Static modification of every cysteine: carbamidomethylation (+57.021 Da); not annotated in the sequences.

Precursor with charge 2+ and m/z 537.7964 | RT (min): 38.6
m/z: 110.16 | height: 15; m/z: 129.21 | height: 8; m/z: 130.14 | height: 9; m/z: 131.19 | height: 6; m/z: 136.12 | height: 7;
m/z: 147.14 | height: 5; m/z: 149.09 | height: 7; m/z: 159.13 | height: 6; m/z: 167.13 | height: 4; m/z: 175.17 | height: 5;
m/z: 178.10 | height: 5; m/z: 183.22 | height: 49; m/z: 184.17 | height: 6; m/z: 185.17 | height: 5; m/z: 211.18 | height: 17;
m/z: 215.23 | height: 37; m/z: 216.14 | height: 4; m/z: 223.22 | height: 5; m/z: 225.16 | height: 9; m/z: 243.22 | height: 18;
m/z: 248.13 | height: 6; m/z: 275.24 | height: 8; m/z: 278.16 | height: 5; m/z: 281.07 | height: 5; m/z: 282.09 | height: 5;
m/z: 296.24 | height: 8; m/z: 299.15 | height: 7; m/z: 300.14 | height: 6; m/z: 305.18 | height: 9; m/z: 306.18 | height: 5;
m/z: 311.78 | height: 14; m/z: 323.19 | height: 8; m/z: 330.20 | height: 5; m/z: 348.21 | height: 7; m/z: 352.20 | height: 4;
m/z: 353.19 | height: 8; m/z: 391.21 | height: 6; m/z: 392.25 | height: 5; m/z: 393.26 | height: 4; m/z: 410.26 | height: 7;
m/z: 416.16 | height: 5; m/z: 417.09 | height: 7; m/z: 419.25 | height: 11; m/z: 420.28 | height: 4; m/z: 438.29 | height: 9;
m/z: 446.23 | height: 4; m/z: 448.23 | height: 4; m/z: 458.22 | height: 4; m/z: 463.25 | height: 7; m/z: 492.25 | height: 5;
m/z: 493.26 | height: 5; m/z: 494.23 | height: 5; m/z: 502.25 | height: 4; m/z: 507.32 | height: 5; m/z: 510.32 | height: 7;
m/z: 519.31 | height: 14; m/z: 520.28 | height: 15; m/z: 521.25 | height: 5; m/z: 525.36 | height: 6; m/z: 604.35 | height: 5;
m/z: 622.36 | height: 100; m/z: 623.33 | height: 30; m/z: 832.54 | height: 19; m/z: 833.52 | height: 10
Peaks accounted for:
147.14,y1 +K
275.24,y3 +AG
438.29,y4 +Y
525.36,y5 +S
622.36,y6 +P
311.78,y6++
832.54,y8 +PI
243.22,b2 +LE
130.14,y1-NH3
507.32,y5-H2O
604.35,y6-H2O
225.16,b2-H2O
323.19,b3-NH3
215.23,a2
136.12,Y immonium
623.33,y6 iso1
833.52,y8 iso1
Potential peptides:
* LEPIPSYAGK, 99%
Modifications: none
Chemical formula: C50H79N11O15
Bond coverage: 6 of 9
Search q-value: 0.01
Species: Trypanosoma brucei
Observed mass: 1073.578 Da

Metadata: The sample analysed here came from Trypanosoma brucei. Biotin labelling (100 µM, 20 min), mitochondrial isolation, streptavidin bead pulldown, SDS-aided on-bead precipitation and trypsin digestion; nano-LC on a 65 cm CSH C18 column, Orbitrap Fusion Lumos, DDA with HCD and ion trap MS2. Conditions of this sample: strain: procyclic form 29-13; material: mitochondrial extract; extract: streptavidin pulldown of biotinylated proteins; genotype: RESC8-TurboID, RESC14 RNAi. The digest was prepared with trypsin. Setup: Orbitrap Fusion Lumos, HCD. Fragment m/z values are accurate only to about 0.5.